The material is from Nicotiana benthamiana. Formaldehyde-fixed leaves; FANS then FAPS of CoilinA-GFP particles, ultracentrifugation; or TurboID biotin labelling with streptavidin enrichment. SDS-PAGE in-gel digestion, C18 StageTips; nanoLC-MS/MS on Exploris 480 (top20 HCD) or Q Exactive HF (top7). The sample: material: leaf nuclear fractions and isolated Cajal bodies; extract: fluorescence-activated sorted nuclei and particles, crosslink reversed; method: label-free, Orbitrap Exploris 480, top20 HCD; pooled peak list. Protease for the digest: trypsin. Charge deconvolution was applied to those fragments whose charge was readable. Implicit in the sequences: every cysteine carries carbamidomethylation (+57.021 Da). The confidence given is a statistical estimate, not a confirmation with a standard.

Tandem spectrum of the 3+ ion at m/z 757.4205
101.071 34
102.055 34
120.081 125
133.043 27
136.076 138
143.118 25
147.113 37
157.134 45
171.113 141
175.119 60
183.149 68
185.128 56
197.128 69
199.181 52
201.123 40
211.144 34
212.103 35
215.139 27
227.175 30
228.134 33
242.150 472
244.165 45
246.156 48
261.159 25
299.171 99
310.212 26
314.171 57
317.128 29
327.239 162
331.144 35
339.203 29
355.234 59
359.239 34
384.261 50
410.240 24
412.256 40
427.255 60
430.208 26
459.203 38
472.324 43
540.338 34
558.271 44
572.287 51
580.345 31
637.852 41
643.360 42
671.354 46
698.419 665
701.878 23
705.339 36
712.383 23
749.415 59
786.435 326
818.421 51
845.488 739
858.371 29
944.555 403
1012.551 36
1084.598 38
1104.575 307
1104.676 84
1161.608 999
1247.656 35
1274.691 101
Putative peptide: IAELIICPIYANLPTELQAK - 0.90
Formula: C104H172N24O30S; Error: +0.2 ppm; Share of listed intensity explained: 14%; Observed mass: 2269.240 Da
Annotated peaks: 101.071: imm. Q; 102.055: imm. E; 133.043: imm. C(cam); 136.076: imm. Y; 147.113: y1+; 157.134: a2+; 185.128: b2+; 201.123: y2-NH3+; 314.171: b3+; 427.255: b4+; 540.338: b5+; 786.435: y7+; 1084.598: y10+; 1247.656: y11+